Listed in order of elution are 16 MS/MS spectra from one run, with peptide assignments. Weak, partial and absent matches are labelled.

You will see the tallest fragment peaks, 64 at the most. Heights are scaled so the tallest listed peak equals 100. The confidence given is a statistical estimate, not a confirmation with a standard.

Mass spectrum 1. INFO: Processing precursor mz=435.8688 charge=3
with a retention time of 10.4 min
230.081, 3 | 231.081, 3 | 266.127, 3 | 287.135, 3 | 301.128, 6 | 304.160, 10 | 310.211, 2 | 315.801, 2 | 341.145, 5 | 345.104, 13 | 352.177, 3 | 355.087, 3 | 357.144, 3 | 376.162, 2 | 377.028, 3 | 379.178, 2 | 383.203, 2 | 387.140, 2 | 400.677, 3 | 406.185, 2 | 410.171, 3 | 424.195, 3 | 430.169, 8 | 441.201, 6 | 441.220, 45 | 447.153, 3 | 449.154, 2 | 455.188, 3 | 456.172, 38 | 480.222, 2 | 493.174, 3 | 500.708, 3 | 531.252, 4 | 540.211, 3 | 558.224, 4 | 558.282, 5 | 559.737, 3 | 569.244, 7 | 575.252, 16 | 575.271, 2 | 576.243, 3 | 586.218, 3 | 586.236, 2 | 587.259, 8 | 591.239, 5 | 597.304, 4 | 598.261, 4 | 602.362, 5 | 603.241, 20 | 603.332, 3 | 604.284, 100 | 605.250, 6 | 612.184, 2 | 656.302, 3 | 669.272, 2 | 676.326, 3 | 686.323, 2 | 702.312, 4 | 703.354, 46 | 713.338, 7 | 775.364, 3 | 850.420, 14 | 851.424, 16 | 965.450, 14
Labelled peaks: 604.284 is y4, 703.354 is y5, 441.220 is y3, 456.172 is b4, 603.241 is b5, 850.420 is y6, 965.450 is y7, 304.160 is y2, 430.169 is internal YHE, 587.259 is y4-NH3, 301.128 is internal YH, 341.145 is b3, 702.312 is b6, 424.195 is y3-NH3, 287.135 is y2-NH3, 352.177 is y5++, 586.218 is b5-NH3, 686.323 is y5-NH3
Possible peptides: {"KDN[Ammonia-loss]DFVYHER": 0.65}

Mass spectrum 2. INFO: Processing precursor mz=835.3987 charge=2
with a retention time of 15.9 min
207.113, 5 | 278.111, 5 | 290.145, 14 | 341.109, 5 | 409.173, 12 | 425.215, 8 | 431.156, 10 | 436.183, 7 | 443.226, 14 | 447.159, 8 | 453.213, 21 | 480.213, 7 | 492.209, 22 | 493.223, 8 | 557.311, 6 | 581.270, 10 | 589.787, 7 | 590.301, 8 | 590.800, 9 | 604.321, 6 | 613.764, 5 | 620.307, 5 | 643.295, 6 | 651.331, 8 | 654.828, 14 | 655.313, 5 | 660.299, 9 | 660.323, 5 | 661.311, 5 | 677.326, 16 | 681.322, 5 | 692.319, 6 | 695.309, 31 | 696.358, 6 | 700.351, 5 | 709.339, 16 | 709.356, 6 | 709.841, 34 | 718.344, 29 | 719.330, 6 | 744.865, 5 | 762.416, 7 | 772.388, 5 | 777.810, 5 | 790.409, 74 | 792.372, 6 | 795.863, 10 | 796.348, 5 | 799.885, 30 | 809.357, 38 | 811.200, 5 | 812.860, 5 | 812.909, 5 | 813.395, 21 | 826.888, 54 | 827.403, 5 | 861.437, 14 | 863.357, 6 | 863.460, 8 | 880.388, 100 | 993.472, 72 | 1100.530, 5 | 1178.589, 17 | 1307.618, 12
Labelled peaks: 880.388 is y7, 790.409 is b6, 993.472 is y8, 826.888 is p-NH3++, 809.357 is y6, 709.841 is y11-NH3++, 695.309 is y5, 799.885 is y12++, 718.344 is y11++, 492.209 is b4, 453.213 is y3, 1178.589 is y9, 709.339 is y11-H2O++, 677.326 is b5, 443.226 is internal QEK[Carbamidomethyl], 861.437 is b7, 290.145 is y2, 1307.618 is y10, 581.270 is y4, 660.299 is b5-NH3, 425.215 is internal QEK[Carbamidomethyl]-H2O, 762.416 is a6, 436.183 is y3-NH3, 863.357 is y7-NH3, 207.113 is a2, 772.388 is b6-H2O
Possible peptides: {"AYQEK[Carbamidomethyl]IANNQYDR": 0.90}

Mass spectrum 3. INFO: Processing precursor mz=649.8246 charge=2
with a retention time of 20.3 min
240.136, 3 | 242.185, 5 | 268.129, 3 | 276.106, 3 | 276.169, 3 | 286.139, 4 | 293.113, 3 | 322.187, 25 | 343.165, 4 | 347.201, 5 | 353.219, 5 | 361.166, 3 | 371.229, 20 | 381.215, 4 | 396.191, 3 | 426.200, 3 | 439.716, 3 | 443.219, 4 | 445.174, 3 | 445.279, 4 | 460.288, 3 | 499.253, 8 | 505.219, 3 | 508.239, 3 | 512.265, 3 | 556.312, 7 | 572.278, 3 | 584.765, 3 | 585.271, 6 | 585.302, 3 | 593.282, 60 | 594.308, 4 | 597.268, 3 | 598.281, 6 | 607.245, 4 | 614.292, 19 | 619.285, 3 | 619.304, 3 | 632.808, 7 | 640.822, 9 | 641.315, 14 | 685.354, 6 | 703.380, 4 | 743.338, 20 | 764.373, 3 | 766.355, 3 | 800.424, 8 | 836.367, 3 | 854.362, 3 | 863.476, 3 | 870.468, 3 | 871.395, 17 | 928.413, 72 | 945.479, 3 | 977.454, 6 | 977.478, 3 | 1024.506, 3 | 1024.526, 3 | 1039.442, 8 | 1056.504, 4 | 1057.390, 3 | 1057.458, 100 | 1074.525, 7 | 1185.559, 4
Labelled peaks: 1057.458 is y8, 928.413 is y7, 593.282 is y9++, 322.187 is y2, 743.338 is y5, 371.229 is b3, 614.292 is y4, 871.395 is y6, 641.315 is p-NH3++, 640.822 is p-H2O++, 1039.442 is y8-H2O, 556.312 is b5, 685.354 is b6, 977.454 is b8, 242.185 is b2, 353.219 is b3-H2O, 1185.559 is y9, 854.362 is y6-NH3, 293.113 is internal EY, 584.765 is y9-NH3++, 597.268 is y4-NH3
Possible peptides: {"LKEGQEYEFR": 0.75}

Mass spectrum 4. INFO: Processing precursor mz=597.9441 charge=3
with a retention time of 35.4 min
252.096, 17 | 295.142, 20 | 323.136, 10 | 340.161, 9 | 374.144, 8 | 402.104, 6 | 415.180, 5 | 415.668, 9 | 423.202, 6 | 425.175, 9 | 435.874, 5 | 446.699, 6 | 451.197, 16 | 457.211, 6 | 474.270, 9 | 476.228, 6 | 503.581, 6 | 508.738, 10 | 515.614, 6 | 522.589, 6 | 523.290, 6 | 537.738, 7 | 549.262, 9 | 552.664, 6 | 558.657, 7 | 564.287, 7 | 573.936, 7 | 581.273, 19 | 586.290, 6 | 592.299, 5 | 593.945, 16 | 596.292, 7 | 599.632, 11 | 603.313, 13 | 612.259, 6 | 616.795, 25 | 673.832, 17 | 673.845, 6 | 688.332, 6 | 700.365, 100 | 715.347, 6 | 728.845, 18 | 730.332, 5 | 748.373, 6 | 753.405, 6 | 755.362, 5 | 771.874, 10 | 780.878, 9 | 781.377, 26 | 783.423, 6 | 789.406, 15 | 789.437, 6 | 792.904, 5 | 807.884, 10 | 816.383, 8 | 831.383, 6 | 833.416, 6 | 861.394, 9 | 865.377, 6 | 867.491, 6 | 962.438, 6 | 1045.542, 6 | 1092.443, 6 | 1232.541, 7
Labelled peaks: 700.365 is y6, 603.313 is y5, 771.874 is y13-H2O++, 807.884 is y14-NH3++, 474.270 is y4, 415.668 is b7-H2O++, 780.878 is y13++, 374.144 is b6++, 816.383 is y14++, 537.738 is b9-H2O++, 586.290 is y5-NH3, 1045.542 is y9, 1092.443 is b9
Possible peptides: {"C[Carbamidomethyl]AYTNHTLMPEAVER": 0.80}

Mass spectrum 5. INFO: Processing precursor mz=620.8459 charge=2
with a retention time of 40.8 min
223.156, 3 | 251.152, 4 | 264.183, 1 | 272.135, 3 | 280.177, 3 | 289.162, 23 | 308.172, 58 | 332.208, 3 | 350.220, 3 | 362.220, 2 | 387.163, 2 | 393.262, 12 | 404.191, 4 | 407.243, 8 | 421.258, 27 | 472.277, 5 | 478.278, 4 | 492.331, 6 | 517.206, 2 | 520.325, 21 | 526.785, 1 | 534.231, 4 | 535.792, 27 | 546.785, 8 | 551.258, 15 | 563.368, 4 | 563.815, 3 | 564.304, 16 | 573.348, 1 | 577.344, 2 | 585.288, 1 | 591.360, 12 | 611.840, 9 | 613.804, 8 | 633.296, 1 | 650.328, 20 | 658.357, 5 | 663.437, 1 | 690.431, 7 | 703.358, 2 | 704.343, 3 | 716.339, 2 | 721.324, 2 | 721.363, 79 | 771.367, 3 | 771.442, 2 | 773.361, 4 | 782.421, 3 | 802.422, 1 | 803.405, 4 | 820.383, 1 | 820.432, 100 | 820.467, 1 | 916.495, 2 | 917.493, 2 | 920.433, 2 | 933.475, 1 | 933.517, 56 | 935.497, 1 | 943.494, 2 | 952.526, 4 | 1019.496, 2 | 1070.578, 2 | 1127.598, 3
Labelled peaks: no ion series assigned
Possible peptides: none found

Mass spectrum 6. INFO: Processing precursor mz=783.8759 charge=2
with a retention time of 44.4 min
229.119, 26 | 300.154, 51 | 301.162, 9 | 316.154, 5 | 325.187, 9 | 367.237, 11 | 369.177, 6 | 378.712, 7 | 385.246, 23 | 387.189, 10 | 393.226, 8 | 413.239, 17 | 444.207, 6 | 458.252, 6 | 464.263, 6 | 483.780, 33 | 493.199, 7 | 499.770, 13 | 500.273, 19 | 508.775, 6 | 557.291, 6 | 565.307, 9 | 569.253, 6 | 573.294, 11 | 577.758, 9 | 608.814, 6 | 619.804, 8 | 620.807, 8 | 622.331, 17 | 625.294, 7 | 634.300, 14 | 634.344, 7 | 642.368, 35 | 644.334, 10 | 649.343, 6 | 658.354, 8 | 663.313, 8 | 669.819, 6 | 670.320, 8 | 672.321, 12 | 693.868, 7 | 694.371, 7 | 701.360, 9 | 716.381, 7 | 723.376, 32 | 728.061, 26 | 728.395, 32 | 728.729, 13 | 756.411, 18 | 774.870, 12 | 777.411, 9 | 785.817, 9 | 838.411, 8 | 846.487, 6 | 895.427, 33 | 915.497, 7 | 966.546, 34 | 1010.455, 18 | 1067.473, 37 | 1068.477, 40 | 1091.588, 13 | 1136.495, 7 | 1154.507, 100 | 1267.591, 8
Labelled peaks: no ion series assigned
Possible peptides: no confident match

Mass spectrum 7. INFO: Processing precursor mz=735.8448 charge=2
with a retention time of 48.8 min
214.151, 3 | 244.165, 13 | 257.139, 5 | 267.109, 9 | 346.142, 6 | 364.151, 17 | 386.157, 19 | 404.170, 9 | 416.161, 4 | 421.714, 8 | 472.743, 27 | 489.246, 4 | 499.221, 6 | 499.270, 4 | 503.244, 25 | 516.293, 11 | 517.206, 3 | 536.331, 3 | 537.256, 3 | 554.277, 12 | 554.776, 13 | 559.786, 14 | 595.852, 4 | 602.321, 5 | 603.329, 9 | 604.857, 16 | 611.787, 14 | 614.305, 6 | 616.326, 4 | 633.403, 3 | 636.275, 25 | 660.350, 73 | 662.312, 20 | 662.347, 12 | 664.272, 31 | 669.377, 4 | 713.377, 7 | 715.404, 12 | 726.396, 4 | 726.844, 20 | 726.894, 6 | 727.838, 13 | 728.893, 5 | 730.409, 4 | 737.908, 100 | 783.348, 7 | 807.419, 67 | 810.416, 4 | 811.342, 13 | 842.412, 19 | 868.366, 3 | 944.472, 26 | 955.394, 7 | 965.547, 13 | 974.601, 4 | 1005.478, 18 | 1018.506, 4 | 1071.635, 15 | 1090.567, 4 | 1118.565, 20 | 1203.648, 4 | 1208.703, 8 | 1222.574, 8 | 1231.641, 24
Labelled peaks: no ion series assigned
Possible peptides: no reliable match

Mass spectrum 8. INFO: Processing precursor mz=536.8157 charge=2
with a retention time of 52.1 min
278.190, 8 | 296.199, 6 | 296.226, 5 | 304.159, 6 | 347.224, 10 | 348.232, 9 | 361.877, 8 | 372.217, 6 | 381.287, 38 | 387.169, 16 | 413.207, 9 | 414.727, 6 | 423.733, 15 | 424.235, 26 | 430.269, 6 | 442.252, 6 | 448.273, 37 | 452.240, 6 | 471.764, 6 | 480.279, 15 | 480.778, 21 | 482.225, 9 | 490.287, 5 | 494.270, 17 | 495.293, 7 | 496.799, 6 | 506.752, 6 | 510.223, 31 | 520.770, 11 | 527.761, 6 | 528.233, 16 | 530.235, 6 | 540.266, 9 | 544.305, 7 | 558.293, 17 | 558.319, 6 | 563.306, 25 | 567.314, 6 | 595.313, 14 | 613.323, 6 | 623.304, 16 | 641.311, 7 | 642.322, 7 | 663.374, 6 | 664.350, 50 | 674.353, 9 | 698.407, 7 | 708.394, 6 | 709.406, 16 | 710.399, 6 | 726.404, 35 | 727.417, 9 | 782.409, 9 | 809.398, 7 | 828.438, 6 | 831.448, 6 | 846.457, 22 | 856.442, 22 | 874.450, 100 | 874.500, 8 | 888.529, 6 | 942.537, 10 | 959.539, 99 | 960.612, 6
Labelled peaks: 959.539 is y9, 664.350 is y6, 448.273 is y4, 726.404 is b7, 563.306 is y5, 846.457 is y8, 423.733 is y8++, 480.279 is y9++, 347.224 is y3, 278.190 is b3-H2O, 698.407 is a7, 296.199 is b3, 414.727 is y8-H2O++, 828.438 is y8-H2O, 471.764 is y9-NH3++, 708.394 is b7-H2O, 430.269 is y4-H2O
Possible peptides: {"ILS[Dehydrated]LTDTLSK": 0.90}

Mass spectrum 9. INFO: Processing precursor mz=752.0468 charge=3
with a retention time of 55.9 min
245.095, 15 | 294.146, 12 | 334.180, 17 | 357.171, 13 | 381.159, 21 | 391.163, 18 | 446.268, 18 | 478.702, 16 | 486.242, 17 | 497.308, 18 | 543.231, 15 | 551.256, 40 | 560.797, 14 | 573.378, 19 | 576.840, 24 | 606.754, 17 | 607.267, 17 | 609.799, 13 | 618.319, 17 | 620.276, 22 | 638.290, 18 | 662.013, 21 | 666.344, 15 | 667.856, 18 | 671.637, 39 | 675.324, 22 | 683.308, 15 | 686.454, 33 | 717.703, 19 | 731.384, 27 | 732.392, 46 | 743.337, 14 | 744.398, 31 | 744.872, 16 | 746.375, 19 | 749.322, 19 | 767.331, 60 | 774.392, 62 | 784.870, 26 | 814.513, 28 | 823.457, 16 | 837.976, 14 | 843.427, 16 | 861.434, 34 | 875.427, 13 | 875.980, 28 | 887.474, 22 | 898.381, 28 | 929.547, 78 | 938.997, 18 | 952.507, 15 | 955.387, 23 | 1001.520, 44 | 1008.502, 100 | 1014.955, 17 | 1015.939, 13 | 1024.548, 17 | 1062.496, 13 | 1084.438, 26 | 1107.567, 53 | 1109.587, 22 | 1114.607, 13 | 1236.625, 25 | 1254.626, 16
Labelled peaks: 929.547 is y7, 767.331 is b7, 551.256 is b5, 686.454 is y5, 744.398 is y12++, 898.381 is b8, 814.513 is y6, 1084.438 is b10, 576.840 is y9-H2O++, 955.387 is b9, 620.276 is b6-H2O, 381.159 is b3, 749.322 is b7-H2O, 573.378 is y4, 746.375 is p-NH3+++, 638.290 is b6, 606.754 is b11++, 843.427 is y14-H2O++
Possible peptides: {"HQDAVSEMGEQIDQLQK[Carbamidomethyl]LK": 0.65, "HQDAVSEMGEQIDQLQKLK[Carbamidomethyl]": 0.05}
Localization is not certain.

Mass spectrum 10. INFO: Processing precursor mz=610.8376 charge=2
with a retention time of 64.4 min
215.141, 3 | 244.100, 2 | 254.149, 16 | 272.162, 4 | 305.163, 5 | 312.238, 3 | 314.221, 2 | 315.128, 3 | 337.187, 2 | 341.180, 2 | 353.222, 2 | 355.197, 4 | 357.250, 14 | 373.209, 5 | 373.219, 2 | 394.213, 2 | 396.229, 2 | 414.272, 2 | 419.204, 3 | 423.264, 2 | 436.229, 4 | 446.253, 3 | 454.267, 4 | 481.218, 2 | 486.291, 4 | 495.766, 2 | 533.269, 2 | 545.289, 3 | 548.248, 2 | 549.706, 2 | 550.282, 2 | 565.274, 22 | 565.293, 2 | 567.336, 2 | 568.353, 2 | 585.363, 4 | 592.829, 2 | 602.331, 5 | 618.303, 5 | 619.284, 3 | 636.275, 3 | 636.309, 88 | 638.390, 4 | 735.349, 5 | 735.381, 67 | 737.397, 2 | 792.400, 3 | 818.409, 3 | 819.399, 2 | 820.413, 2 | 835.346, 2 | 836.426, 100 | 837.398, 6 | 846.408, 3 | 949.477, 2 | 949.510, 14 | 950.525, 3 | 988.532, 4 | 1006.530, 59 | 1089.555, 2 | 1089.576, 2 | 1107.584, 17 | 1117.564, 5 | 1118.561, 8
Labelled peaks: 836.426 is y7, 636.309 is y5, 735.381 is y6, 1006.530 is y9, 565.274 is y4, 1107.584 is y10, 254.149 is b3-H2O, 949.510 is y8, 618.303 is y5-H2O, 373.209 is internal TGLT, 305.163 is y2-NH3, 602.331 is p-NH3++, 988.532 is y9-H2O, 272.162 is b3, 638.390 is b7-H2O, 585.363 is b6, 436.229 is y3, 486.291 is b5, 818.409 is y7-H2O, 215.141 is b2, 419.204 is y3-NH3, 545.289 is y10-H2O++, 315.128 is internal AEN, 619.284 is y5-NH3, 1089.576 is y10-H2O, 548.248 is y4-NH3, 819.399 is y7-NH3
Possible peptides: {"LTGLTVAENFR": 0.99}

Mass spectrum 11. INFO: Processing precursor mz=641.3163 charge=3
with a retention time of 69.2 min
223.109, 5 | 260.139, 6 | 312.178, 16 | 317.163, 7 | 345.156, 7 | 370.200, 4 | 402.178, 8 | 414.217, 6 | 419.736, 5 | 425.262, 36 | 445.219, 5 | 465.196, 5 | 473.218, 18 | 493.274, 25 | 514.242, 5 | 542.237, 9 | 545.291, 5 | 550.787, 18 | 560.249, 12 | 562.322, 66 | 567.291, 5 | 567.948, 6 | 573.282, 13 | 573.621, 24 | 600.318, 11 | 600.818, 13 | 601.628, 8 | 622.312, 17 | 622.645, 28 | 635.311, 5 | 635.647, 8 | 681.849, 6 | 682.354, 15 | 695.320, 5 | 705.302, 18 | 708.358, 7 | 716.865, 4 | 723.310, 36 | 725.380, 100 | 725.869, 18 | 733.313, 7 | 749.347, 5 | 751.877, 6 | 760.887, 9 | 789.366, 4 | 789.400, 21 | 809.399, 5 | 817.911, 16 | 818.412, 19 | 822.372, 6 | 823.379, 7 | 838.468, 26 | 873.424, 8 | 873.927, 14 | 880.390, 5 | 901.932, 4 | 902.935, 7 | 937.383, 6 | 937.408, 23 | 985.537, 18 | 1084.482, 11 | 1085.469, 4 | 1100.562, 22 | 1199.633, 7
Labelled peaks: 725.380 is y5, 562.322 is y4, 723.310 is b8, 425.262 is y3, 622.645 is y16+++ M+1, 838.468 is y6, 493.274 is y7++, 937.408 is b10, 1100.562 is y8, 789.400 is y13++, 818.412 is y14++ M+1, 985.537 is y7, 473.218 is b6, 705.302 is b8-H2O, 550.787 is y8++, 622.312 is y16+++, 817.911 is y14++, 312.178 is y2, 600.818 is y9++ M+1, 560.249 is b7, 600.318 is y9++, 1084.482 is b11, 760.887 is y12++, 542.237 is b7-H2O, 635.647 is p-NH3+++, 402.178 is b5, 345.156 is b4, 317.163 is a4, 708.358 is y5-NH3, 1199.633 is y9, 260.139 is a3, 681.849 is y10++, 414.217 is internal LYH, 822.372 is b9, 751.877 is y12-H2O++, 419.736 is y6++, 445.219 is a6, 465.196 is internal SYVD, 749.347 is b14++, 695.320 is a8, 545.291 is y4-NH3, 809.399 is y14-NH3++, 635.311 is p-H2O+++, 716.865 is y11-NH3++
Possible peptides: {"GFT[Dehydrated]GGASYVDFLYHLHR": 0.85}

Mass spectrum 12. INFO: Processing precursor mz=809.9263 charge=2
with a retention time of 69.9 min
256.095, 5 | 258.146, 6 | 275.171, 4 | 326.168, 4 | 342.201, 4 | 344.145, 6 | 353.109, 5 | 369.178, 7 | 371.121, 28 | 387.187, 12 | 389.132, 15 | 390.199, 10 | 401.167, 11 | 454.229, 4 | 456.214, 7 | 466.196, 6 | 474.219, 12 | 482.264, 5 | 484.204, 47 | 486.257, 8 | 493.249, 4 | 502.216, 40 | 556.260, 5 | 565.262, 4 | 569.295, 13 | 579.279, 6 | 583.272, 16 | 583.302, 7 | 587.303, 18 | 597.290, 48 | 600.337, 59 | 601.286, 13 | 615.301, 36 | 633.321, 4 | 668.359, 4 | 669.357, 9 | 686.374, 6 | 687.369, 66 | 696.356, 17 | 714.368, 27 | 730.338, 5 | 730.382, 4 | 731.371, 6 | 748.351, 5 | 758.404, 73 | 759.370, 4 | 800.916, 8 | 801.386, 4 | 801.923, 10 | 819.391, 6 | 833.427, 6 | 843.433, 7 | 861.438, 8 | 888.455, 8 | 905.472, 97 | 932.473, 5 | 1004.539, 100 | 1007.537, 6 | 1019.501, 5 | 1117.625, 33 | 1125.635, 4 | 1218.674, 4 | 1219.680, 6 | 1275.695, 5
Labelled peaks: no ion series assigned
Possible peptides: no confident match

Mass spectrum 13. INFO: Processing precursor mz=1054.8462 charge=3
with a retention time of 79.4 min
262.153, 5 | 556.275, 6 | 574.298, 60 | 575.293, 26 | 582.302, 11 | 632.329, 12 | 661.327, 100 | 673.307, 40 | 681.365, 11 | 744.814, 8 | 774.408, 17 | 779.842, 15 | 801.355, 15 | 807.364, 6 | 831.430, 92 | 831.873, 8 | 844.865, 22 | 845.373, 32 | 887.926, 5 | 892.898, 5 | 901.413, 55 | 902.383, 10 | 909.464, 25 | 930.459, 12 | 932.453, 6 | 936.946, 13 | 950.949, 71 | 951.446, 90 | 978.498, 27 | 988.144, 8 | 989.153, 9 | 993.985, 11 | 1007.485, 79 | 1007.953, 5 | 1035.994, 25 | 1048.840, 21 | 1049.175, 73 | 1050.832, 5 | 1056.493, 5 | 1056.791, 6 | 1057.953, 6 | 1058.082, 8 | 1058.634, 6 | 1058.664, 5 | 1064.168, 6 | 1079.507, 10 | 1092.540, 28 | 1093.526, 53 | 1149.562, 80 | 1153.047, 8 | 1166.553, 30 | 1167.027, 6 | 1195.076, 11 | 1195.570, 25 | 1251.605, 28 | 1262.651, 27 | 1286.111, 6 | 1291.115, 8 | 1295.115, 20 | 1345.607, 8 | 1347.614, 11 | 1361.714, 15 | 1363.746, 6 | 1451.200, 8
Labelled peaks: no ion series assigned
Possible peptides: no confident match

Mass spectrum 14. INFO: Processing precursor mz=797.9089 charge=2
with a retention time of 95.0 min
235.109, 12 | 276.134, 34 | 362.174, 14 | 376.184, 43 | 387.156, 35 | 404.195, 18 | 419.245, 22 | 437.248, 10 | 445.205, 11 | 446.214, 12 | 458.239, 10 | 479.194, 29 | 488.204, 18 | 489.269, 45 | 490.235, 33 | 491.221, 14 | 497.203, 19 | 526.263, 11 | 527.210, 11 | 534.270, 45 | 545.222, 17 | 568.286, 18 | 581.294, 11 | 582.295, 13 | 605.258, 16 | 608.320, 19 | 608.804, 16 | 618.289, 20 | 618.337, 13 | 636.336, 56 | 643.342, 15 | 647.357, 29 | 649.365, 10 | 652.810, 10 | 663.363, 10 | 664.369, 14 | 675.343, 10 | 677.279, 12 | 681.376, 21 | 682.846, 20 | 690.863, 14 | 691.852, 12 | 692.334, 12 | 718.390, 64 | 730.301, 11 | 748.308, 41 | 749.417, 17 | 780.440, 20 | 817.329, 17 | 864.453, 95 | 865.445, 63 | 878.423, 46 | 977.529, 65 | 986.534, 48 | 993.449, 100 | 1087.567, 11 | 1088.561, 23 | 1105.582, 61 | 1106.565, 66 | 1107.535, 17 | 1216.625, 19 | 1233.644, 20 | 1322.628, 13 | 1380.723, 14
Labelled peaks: 864.453 is y7, 1106.565 is b9, 977.529 is y8, 1105.582 is y9, 636.336 is y5, 489.269 is y4, 376.184 is b3, 490.235 is b4, 1088.561 is b9-H2O, 618.289 is b5, 749.417 is y6, 618.337 is y5-H2O, 1087.567 is y9-H2O, 675.343 is y11-NH3++
Possible peptides: {"Q[Deamidated]VFNQIDLFLDNK": 0.85, "QVFN[Deamidated]QIDLFLDNK": 0.10}
Localization is not certain.

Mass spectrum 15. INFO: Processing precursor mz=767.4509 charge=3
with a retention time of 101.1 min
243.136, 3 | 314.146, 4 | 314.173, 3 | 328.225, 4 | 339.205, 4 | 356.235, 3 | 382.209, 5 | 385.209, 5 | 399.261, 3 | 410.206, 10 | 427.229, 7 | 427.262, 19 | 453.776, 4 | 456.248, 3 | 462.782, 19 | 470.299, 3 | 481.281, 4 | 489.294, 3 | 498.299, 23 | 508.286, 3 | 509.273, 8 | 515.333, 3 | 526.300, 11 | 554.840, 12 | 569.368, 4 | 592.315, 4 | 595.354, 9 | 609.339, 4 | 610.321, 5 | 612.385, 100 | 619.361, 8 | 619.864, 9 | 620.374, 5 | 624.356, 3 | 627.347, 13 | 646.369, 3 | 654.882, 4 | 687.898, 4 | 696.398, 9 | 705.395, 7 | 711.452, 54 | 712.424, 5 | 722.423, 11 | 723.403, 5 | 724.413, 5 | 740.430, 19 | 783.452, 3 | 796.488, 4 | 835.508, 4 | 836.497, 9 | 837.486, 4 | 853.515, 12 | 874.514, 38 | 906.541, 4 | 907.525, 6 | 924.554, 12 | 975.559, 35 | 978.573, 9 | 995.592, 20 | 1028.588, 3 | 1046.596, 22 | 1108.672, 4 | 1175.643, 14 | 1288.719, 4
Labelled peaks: 995.592 is b10, 740.430 is b7, 627.347 is b6, 924.554 is b9, 853.515 is b8, 722.423 is b7-H2O, 526.300 is b5, 410.206 is b4-NH3, 509.273 is b5-NH3, 427.229 is b4, 907.525 is b9-NH3, 723.403 is b7-NH3, 385.209 is internal AALE, 610.321 is b6-NH3, 328.225 is internal TLL, 1108.672 is b11, 906.541 is b9-H2O, 314.146 is b3, 339.205 is internal PLQ, 609.339 is b6-H2O, 835.508 is b8-H2O, 314.173 is internal ALE, 508.286 is b5-H2O, 399.261 is internal TLLA
Possible peptides: {"QANLVTLLAALEATYVPLQIR selected as M+3": 0.90}

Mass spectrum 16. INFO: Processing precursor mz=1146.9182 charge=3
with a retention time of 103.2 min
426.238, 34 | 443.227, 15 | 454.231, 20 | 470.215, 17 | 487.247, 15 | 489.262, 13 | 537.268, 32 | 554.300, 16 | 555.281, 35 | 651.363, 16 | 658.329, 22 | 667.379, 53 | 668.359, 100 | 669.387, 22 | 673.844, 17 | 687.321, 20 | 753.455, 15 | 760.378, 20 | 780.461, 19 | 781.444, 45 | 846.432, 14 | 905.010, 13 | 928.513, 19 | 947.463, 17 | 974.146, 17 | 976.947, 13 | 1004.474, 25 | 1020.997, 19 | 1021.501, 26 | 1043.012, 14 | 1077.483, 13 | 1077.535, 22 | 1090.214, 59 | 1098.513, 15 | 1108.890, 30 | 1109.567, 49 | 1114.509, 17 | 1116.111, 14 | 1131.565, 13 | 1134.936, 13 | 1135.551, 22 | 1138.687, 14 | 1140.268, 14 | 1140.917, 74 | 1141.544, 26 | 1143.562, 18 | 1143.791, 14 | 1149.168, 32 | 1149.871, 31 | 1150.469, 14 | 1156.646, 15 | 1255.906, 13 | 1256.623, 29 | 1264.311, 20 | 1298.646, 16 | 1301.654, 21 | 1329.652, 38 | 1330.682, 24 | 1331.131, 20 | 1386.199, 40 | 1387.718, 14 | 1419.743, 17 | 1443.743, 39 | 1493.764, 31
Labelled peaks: 668.359 is b7, 1140.917 is p-H2O+++, 1090.214 is y29+++, 781.444 is b8, 1386.199 is y24++, 1329.652 is y23++, 555.281 is b6, 426.238 is a5, 537.268 is b6-H2O, 1021.501 is y18++ M+1, 1077.535 is y19++, 454.231 is b5, 1020.997 is y18++, 928.513 is b9, 947.463 is y17++, 673.844 is y12++, 753.455 is a8, 1156.646 is b11
Possible peptides: {"IGPN[Deamidated]ATLIFEVELFDFIGDDISEGKDQSVLR": 0.80}

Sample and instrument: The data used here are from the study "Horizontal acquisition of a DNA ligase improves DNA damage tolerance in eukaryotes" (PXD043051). Sampled organism(s): Adineta vaga. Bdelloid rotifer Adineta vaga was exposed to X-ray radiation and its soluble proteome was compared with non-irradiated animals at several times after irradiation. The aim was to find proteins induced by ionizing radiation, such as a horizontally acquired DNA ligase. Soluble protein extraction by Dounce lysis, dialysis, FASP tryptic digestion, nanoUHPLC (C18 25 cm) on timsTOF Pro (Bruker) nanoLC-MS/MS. Conditions of this sample: material: whole animal soluble protein extract. The proteins underwent trypsin digestion. The instrument in this experiment was timsTOF Pro.